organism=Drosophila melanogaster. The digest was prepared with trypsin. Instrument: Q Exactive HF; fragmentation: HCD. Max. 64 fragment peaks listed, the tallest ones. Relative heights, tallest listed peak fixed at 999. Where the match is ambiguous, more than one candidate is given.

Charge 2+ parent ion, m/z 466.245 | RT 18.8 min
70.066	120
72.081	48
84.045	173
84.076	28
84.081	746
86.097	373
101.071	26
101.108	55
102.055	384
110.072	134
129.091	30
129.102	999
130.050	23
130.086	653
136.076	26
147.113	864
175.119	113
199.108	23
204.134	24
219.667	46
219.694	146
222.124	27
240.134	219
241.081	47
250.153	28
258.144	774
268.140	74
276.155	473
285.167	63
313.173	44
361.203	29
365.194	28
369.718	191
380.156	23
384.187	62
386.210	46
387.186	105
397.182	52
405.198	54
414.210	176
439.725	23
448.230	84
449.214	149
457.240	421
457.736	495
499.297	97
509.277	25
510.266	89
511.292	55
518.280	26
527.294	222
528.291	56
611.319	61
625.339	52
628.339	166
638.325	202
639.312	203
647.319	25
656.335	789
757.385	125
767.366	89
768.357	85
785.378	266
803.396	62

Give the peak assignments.
- y1 +K, 147.113
- y2 +E, 276.155
- y3 +E, 405.198
- y4 +I, 518.280
- y5 +E, 647.319
- b2 +QR, 285.167
- b3 +E, 414.210
- b4 +I, 527.294
- b5 +E, 656.335
- b6 +E, 785.378
- y1-H2O, 129.102
- y1-NH3, 130.086
- y2-H2O, 258.144
- y3-H2O, 387.186
- b2-NH3, 268.140
- b3-NH3, 397.182
- b4-NH3, 510.266
- b5-H2O, 638.325
- b5-NH3, 639.312
- b6-H2O, 767.366
- b6-NH3, 768.357
- b6-H2O 2+, 384.187
- a1, 101.071
- a3, 386.210
- a4, 499.297
- a5, 628.339
- a6, 757.385
- p-H2O 2+, 457.240
- p-NH3 2+, 457.736
- imm. E-H2O, 84.045
- imm. K-NH3, 84.081
- imm. L/I, 86.097
- imm. K, 101.108
- imm. E, 102.055

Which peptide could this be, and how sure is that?
* QREIEEK (firm)

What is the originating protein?
Troponin T, skeletal muscle (up, P19351), residues 112 to 118 (shared; other genes: 1).

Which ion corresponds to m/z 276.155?
The signal at m/z 276.155 is annotated y2: the last 2 residues (EK), charge 1+.